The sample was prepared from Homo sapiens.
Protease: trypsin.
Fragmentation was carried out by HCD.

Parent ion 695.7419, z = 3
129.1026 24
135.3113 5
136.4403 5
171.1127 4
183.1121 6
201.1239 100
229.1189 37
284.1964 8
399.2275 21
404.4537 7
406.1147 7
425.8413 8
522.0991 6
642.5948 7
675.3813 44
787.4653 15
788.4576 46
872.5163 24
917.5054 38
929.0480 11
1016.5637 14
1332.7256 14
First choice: DLLGIIKGMKVELSTVNVR
How sure: 0.99
Alternative assignments: none
Modified residues: none
Calculated monoisotopic mass: 2084.2027 Da
Cleavages seen: 9 of 18
Organism: Homo sapiens
Neutral mass: 2084.204 Da
Order taken from the database: D1-L2, I6-K7, G8-K10, S14-R19
Annotation: internal LG = 171.1127 | a2 = 201.1239 | b2 = 229.1189 | internal LLG = 284.1964 | b4 = 399.2275 | y6 = 675.3813 | y14(2+) = 787.4653 | y7 = 788.4576 | y16(2+) = 872.5163 | y8 = 917.5054 | y17(2+) = 929.0480 | y9 = 1016.5637 | y12 = 1332.7256